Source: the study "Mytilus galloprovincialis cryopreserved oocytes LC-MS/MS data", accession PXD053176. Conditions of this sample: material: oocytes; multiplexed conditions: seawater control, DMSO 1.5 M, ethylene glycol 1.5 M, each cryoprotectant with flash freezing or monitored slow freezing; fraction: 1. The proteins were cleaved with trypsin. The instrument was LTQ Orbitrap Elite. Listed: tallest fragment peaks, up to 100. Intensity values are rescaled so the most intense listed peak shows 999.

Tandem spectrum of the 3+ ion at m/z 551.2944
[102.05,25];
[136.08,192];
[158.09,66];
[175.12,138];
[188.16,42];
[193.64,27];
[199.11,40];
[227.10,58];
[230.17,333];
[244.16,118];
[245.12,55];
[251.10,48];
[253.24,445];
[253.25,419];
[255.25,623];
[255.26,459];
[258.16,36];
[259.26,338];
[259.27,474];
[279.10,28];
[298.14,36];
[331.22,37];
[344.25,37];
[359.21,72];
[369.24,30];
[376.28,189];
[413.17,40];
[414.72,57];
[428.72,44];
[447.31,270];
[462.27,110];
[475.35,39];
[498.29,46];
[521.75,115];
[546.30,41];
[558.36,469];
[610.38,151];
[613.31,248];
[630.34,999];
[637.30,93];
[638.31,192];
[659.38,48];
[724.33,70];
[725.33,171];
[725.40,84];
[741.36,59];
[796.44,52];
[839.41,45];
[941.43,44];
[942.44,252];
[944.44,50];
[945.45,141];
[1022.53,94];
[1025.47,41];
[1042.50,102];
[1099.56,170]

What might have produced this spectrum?
#1 [TMT6plex]-REDPEADYAK[TMT6plex] (0.99)

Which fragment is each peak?
y(1) +K[TMT6plex] = 376.28 | y(2) +A = 447.31 | y(3) +Y = 610.38 | y(4) +D = 725.40 | y(5) +A = 796.44 | y(7) +PE = 1022.53 | b(1)²⁺ +[TMT6plex]-R = 193.64 | b(2)²⁺ +E = 258.16 | b(3) +D = 630.34 | b(5)²⁺ +PE = 428.72 | b(7) +AD = 1042.50 | b(7)²⁺ = 521.75 | b(2)-NH3 = 498.29 | b(3)-NH3 = 613.31 | b(5)-NH3 = 839.41 | b(7)-NH3 = 1025.47 | internal-PEA = 298.14 | internal-DPEA = 413.17 | imm. E = 102.05 | imm. Y = 136.08 | intact tag = 230.17

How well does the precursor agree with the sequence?
m/z (calc) = 551.2946; error = -0.3 ppm.

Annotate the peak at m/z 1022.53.
mz=1022.53; ion=y(7); description=the last 7 residues (PEADYAK), charge 1+